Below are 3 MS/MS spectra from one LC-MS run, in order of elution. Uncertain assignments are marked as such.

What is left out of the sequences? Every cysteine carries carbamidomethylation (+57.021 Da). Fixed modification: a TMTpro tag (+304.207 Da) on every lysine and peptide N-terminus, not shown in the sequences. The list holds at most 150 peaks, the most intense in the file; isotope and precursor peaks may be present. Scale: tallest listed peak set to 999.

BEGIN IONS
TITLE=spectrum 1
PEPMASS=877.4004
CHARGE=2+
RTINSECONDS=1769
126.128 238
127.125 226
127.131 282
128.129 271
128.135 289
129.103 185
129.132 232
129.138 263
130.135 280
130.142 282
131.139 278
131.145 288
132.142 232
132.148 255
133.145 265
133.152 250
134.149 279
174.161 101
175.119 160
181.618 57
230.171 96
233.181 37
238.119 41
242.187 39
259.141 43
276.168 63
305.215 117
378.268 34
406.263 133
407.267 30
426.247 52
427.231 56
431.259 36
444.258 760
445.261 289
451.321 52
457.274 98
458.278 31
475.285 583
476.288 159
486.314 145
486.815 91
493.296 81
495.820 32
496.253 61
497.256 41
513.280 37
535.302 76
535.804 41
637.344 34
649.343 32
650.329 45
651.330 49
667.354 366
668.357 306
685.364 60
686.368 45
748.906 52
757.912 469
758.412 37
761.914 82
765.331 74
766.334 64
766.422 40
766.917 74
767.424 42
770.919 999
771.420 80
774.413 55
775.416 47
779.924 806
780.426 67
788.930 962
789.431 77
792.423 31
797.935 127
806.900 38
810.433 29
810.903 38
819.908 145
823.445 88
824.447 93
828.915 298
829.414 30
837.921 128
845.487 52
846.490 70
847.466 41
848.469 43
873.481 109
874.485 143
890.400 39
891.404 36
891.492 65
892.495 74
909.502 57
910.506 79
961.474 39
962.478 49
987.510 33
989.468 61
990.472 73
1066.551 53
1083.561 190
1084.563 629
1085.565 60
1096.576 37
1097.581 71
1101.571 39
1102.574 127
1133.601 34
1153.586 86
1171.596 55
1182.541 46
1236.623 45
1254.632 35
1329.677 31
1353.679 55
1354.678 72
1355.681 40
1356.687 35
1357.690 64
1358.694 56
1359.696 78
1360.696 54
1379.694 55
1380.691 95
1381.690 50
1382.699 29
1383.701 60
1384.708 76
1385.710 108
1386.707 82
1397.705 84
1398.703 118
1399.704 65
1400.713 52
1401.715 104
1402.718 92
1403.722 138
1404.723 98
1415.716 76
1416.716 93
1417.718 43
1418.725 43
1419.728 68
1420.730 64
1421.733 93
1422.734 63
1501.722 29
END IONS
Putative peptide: TS(ph)PYGVPGS(ph)PATR
Estimated probability: 0.99
Also possible: nothing close
PTMs: phosphorylation on S2 and phosphorylation on S9
Mass error: +3.0 ppm
Bond coverage: 6 of 12
Species: Mus musculus
Order not fixed by the main ion series: S2-G5, P7-S9, P10-A11
Ions assigned:
  126.128 reporter
  127.125 reporter
  127.131 reporter
  128.129 reporter
  128.135 reporter
  129.132 reporter
  129.138 reporter
  130.135 reporter
  130.142 reporter
  131.139 reporter
  131.145 reporter
  132.142 reporter
  132.148 reporter
  133.145 reporter
  133.152 reporter
  134.149 reporter
  175.119 y(1)
  259.141 y(2)-NH3
  276.168 y(2)
  305.215 whole tag
  378.268 a(1)
  406.263 b(1)
  407.267 b(1)+i
  426.247 y(4)-H2O
  427.231 y(4)-NH3
  444.258 y(4)
  445.261 y(4)+i
  475.285 b(2)-H3PO4
  476.288 b(2)-H3PO4+i
  513.280 y(5)-H3PO4
  667.354 y(7)-H3PO4
  668.357 y(7)-H3PO4+i
  765.331 y(7)
  766.334 y(7)+i
  766.422 y(8)-H3PO4
  792.423 b(5)-H3PO4
  823.445 y(9)-H3PO4
  824.447 y(9)-H3PO4+i
  890.400 b(5)
  891.404 b(5)+i
  891.492 b(6)-H3PO4
  961.474 a(6)
  989.468 b(6)
  990.472 b(6)+i
  1083.561 y(11)-H3PO4

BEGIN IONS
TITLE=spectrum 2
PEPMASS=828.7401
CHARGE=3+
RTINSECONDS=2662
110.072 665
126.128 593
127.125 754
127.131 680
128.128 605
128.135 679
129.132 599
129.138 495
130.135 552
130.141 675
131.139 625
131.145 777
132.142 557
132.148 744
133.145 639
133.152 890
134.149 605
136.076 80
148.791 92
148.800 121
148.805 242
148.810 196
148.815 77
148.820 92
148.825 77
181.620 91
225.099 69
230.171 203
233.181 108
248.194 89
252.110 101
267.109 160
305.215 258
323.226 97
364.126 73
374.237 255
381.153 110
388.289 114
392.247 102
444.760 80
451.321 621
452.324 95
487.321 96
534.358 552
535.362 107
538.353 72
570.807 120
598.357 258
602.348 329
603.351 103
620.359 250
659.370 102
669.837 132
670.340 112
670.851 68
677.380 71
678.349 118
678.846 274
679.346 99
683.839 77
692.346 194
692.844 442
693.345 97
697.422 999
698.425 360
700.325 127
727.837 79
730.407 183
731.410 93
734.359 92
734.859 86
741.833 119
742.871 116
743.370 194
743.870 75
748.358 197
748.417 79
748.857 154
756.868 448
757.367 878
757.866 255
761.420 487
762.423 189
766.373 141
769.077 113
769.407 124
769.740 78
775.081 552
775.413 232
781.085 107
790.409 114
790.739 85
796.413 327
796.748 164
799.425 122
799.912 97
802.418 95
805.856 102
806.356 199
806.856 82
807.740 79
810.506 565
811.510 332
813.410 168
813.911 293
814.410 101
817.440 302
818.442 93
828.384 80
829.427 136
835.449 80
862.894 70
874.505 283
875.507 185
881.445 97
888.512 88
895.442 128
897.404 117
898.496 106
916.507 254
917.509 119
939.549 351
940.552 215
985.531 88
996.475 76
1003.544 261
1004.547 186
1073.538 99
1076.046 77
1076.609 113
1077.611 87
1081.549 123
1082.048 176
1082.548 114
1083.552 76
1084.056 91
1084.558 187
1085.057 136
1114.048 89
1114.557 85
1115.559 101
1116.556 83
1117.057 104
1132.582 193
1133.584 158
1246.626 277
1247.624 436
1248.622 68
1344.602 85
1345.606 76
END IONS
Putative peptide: S(ph)LDGASVSENHEIYM(ox)K
Estimated probability: 0.60
Also possible: SLDGAS(ph)VSENHEIYM(ox)K (0.30); SLDGASVS(ph)ENHEIYM(ox)K (0.10)
The site of the modification is ambiguous.
Ions assigned for the first candidate:
  110.072 H immonium
  126.128 reporter
  127.125 reporter
  127.131 reporter
  128.128 reporter
  128.135 reporter
  129.132 reporter
  129.138 reporter
  130.135 reporter
  130.141 reporter
  131.139 reporter
  131.145 reporter
  132.142 reporter
  132.148 reporter
  133.145 reporter
  133.152 reporter
  134.149 reporter
  136.076 Y immonium
  305.215 whole tag
  381.153 int. ENH
  451.321 y(1)
  452.324 y(1)+i
  487.321 b(2)-H3PO4
  534.358 y(2)-CH4SO
  535.362 y(2)-CH4SO+i
  570.807 y(6)²⁺
  598.357 y(2)
  602.348 b(3)-H3PO4
  603.351 b(3)-H3PO4+i
  659.370 b(4)-H3PO4
  683.839 y(8)-NH3²⁺
  692.346 y(8)²⁺
  697.422 y(3)-CH4SO
  698.425 y(3)-CH4SO+i
  700.325 b(3)
  730.407 b(5)-H3PO4
  731.410 b(5)-H3PO4+i
  756.868 b(12)-H3PO4²⁺
  761.420 y(3)
  762.423 y(3)+i
  805.856 b(12)²⁺
  810.506 y(4)-CH4SO
  811.510 y(4)-CH4SO+i
  813.410 b(13)-H3PO4²⁺
  813.911 b(13)-H3PO4²⁺+i
  814.410 b(13)-H3PO4²⁺+2i
  817.440 b(6)-H3PO4
  818.442 b(6)-H3PO4+i
  874.505 y(4)
  875.507 y(4)+i
  897.404 b(6)-H2O
  916.507 b(7)-H3PO4
  917.509 b(7)-H3PO4+i
  939.549 y(5)-CH4SO
  940.552 y(5)-CH4SO+i
  985.531 y(5)-H2O
  996.475 b(7)-H2O
  1003.544 y(5)
  1004.547 y(5)+i
  1076.609 y(6)-CH4SO
  1077.611 y(6)-CH4SO+i
  1132.582 b(9)-H3PO4
  1133.584 b(9)-H3PO4+i
  1246.626 b(10)-H3PO4
  1344.602 b(10)
  1345.606 b(10)+i

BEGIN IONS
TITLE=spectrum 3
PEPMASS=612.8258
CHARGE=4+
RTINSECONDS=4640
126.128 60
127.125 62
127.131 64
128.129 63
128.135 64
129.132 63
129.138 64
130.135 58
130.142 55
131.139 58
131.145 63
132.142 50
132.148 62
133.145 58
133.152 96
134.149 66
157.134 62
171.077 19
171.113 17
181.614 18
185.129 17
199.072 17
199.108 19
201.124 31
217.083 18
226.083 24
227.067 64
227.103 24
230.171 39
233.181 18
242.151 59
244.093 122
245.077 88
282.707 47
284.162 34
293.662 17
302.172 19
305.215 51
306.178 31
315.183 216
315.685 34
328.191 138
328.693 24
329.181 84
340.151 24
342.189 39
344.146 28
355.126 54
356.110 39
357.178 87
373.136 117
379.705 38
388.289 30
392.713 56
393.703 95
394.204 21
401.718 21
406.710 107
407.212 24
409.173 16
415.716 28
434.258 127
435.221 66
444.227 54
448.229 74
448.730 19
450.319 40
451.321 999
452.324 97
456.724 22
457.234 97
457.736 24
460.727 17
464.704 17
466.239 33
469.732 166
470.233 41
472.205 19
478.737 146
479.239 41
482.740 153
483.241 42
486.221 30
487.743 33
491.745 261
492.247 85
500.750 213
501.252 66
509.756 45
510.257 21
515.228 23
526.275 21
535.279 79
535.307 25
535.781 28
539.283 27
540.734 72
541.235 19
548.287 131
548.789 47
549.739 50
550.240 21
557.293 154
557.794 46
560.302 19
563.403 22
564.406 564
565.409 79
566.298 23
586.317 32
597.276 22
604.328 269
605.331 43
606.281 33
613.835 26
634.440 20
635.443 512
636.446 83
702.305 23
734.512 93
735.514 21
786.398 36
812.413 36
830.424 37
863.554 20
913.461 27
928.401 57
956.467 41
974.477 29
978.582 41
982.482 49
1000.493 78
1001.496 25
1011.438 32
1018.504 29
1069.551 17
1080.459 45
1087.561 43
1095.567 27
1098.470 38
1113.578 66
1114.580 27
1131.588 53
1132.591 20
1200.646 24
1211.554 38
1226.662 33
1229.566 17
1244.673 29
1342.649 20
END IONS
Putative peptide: ETS(ph)PETSLIQDEVALK
Estimated probability: 0.98
Also possible: nothing close
PTMs: phosphorylation on S3
Mass error: +1.9 ppm
Bond coverage: 12 of 15
Species: Mus musculus
Order not fixed by the main ion series: P4-E5, T6-L8
Ions assigned:
  126.128 reporter
  127.125 reporter
  127.131 reporter
  128.129 reporter
  128.135 reporter
  129.132 reporter
  129.138 reporter
  130.135 reporter
  130.142 reporter
  131.139 reporter
  131.145 reporter
  132.142 reporter
  132.148 reporter
  133.145 reporter
  133.152 reporter
  134.149 reporter
  282.707 y(2)²⁺
  284.162 int. TSL-H2O
  302.172 int. TSL
  305.215 whole tag
  344.146 int. DEV
  355.126 int. QDE-H2O
  357.178 int. IQD
  373.136 int. QDE
  434.258 b(1)
  451.321 y(1)
  452.324 y(1)+i
  472.205 int. QDEV
  486.221 int. IQDE
  535.307 b(2)
  564.406 y(2)
  565.409 y(2)+i
  604.328 b(3)-H3PO4
  605.331 b(3)-H3PO4+i
  635.443 y(3)
  636.446 y(3)+i
  702.305 b(3)
  734.512 y(4)
  735.514 y(4)+i
  830.424 b(5)-H3PO4
  863.554 y(5)
  928.401 b(5)
  978.582 y(6)
  1011.438 b(6)-H2O
  1018.504 b(7)-H3PO4
  1098.470 b(7)-H2O
  1131.588 b(8)-H3PO4
  1132.591 b(8)-H3PO4+i
  1211.554 b(8)-H2O
  1229.566 b(8)
  1244.673 b(9)-H3PO4
  1342.649 b(9)

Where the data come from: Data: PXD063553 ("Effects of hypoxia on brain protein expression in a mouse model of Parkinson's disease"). Sampled organism(s): Mus musculus. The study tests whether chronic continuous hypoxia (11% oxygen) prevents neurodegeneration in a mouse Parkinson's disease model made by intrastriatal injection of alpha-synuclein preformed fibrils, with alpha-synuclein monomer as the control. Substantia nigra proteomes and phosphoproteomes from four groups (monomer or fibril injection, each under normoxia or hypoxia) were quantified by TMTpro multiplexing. The sample: strain: C57BL/6J; material: substantia nigra; extract: phosphopeptide enrichment (Fe-NTA); method: TMTpro multiplex, Orbitrap LC-MS/MS; mixed conditions: alpha-synuclein monomer or preformed fibril injection, normoxia (21% oxygen) or hypoxia (11% oxygen). Peptides were generated by digestion with trypsin. The data were collected using HCD fragmentation.